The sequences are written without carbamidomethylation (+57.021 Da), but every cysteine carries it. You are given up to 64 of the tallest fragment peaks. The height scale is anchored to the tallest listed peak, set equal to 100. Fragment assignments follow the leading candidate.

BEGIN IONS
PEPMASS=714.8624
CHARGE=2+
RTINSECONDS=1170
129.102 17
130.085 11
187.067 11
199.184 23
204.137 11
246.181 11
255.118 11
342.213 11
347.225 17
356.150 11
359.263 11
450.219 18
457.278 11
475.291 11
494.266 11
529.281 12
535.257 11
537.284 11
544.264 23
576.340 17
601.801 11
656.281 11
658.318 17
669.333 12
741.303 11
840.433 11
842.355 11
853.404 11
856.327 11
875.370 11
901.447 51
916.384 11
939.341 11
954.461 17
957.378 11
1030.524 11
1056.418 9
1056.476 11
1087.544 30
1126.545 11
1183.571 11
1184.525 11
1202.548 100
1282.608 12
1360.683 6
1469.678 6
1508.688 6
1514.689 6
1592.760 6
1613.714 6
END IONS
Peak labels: y2 +VK at 246.181; y3 +T at 347.225; y4 +Q at 475.291; y5 +T at 576.340; y8 +GMH at 901.447; y10(2+) +GE at 544.264; y11 +D at 1202.548; y12(2+) +L at 658.318; b12 at 1282.608; y1-H2O at 129.102; y1-NH3 at 130.085; y4-H2O at 457.278; y10-H2O(2+) at 535.257; y11-H2O at 1184.525; a2 at 199.184
Sequences that fit:
#1 LLDGEGMHTQTVK: 0.99
PTMs: none; Chemical formula: C60H101N17O21S; Precursor mass error: +1.7 ppm; Backbone bonds with an ion: 9 of 12; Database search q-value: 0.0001; From protein: Keratin, type I cytoskeletal 19-like (LOC109047303, A0A8C2CX00); Location: 385-397; Species: Cyprinus carpio; Measured neutral mass: 1427.710 Da

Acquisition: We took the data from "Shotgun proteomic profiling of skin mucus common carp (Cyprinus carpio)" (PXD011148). Source organism: Cyprinus carpio. The study examines how common carp skin mucus proteins change after exposure to the ciliate parasite Ichthyophthirius multifiliis. Fish were exposed by cohabitation with naturally infected gourami, and their skin mucus was sampled at 1 and 9 days post-exposure, alongside non-exposed controls (3 fish per group). The protein sample was treated with trypsin for digestion. Spectrometer: TripleTOF 5600.